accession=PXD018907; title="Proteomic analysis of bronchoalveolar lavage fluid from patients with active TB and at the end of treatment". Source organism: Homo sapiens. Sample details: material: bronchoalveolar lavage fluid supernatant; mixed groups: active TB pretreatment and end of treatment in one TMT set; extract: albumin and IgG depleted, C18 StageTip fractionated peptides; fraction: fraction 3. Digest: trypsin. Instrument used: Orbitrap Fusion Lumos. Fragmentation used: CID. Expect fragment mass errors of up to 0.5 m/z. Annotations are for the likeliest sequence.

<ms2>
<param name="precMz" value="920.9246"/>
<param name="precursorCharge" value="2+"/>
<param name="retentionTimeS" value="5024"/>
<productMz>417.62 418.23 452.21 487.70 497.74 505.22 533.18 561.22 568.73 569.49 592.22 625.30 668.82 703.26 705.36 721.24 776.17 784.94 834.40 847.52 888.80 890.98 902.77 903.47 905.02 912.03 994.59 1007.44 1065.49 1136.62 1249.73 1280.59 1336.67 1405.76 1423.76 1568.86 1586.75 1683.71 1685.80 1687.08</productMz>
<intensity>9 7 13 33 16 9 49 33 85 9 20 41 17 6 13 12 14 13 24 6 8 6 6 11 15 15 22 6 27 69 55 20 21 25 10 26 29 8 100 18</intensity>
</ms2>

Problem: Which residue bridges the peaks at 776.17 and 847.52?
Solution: The residue mass of alanine (A) is 71.04, which matches the gap of 71.35.

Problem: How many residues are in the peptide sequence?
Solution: 14 residues.

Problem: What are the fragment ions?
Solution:
505.22: y4+
592.22: y5+ +S
705.36: y6+ +L
776.17: y7+ +A
847.52: y8+ +A
1007.44: y9+ +C(cam)
1280.59: y11+ +C(cam)L
561.22: b3+ +(tmt)-SED
721.24: b4+ +C(cam)
834.40: b5+ +L
994.59: b6+ +C(cam)
1065.49: b7+ +A
1136.62: b8+ +A
1249.73: b9+ +L
1336.67: b10+ +S
1423.76: b11+ +S
1586.75: b12+ +Y
1685.80: b13+ +V
703.26: b4-H2O+
1405.76: b11-H2O+
1568.86: b12-H2O+
533.18: a3+
912.03: precursor-H2O++

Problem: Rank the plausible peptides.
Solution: (tmt)-SEDC(cam)LC(cam)AALSSYVH 99%

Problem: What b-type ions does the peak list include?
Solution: b3, b4, b5, b6, b7, b8, b9, b10, b11, b12 and b13.